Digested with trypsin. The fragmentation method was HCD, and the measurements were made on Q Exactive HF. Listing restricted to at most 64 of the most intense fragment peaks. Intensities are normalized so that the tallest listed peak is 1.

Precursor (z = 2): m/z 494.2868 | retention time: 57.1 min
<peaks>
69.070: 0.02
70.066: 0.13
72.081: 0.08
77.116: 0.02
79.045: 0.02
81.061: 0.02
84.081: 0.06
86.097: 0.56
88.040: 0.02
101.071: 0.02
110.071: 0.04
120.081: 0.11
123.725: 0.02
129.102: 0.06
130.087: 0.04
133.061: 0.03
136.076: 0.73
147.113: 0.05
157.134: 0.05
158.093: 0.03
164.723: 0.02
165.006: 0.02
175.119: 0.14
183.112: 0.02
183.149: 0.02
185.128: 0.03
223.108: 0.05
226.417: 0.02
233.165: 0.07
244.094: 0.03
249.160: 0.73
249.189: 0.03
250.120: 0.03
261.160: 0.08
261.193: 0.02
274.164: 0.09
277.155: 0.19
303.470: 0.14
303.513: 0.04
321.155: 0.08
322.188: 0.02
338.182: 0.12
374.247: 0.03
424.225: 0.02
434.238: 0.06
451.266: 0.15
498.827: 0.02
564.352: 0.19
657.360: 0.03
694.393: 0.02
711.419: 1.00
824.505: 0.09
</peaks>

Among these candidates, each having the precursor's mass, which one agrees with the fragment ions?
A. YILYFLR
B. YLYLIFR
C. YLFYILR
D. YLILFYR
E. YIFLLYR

The answer is YIFLLYR, option E. Counting the matched b and y ions gives 4 for A, 5 for B, 6 for C, 5 for D and 8 for E.

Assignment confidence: secure
Peaks accounted for:
  86.097 immonium L/I
  120.081 immonium F
  136.076 immonium Y
  158.093 y1-NH3
  175.119 y1
  233.165 internal-IF-CO
  249.160 a2
  261.160 internal-IF
  274.164 y4-NH3(2+)
  277.155 b2
  321.155 y2-NH3
  338.182 y2
  374.247 internal-IFL
  424.225 b3
  434.238 y3-NH3
  451.266 y3
  564.352 y4
  694.393 y5-NH3
  711.419 y5
  824.505 y6